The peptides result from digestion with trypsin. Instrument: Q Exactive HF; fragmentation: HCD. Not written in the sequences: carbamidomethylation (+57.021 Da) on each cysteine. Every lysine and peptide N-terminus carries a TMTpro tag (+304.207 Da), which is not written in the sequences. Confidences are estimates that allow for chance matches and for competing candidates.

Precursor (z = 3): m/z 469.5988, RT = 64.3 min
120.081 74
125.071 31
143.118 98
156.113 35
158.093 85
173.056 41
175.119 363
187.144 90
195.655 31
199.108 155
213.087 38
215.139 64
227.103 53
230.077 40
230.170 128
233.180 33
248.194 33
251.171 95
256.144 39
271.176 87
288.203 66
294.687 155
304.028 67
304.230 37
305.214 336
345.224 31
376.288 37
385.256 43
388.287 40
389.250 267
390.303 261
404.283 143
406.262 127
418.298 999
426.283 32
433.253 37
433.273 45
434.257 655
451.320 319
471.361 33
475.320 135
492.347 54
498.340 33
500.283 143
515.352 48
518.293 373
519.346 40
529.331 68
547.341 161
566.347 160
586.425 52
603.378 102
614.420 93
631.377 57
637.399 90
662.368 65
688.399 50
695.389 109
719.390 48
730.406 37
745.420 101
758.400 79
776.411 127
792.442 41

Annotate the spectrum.
- y1, 175.119
- y2, 288.203
- y3, 389.250
- y4, 518.293
- y5, 631.377
- y6, 688.399
- y7, 745.420
- b1, 434.257
- b2, 547.341
- b3, 662.368
- b4, 719.390
- b5, 776.411
- y1-NH3, 158.093
- y2-NH3, 271.176
- y4-H2O, 500.283
- b2-H2O, 529.331
- b5-H2O, 758.400
- a1, 406.262
- a2, 519.346
- internal-DGG, 230.077
- whole tag, 305.214

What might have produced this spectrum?
1. EIDGGLETIR	99%

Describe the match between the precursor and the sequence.
Calc. m/z 469.5985, error +0.6 ppm.

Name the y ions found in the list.
y1, y2, y3, y4, y5, y6 and y7.

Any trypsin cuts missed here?
Zero.